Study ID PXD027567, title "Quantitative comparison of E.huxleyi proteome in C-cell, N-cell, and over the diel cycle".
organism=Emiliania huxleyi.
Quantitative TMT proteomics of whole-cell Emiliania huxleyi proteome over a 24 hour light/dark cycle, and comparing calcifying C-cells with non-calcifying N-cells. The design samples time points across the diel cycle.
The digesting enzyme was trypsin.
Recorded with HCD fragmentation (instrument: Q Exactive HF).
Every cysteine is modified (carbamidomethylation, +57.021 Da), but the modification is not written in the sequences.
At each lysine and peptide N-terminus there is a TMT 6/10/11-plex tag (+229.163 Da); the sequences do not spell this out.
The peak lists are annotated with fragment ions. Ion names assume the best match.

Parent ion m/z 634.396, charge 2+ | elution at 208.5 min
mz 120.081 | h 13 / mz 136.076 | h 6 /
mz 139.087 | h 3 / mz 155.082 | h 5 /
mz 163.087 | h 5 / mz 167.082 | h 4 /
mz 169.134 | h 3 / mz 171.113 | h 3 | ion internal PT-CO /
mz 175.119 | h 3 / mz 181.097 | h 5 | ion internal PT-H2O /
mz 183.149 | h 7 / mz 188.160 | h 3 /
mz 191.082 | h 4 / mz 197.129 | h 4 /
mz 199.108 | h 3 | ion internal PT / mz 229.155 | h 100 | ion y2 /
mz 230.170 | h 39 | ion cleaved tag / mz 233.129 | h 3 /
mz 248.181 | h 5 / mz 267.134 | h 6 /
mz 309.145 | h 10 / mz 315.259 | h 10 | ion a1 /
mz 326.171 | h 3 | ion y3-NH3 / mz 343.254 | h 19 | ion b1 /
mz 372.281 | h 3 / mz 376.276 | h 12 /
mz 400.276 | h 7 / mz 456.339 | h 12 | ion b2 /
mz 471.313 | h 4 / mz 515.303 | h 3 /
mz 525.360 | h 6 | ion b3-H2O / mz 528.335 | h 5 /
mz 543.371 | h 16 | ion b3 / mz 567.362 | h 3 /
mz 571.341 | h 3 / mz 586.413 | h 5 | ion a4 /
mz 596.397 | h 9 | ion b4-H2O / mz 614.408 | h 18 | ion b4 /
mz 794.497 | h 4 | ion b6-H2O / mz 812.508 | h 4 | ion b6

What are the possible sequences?
#1 IISAPTLNPL 99%

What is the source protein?
Photosystem II CP43 reaction center protein (psbC, Q4G396), residues 196 to 205.

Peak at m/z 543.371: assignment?
Identity of m/z 543.371: b3 - the first 3 residues (IIS), charge 1+.

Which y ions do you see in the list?
y2.

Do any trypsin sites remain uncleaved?
Zero missed sites.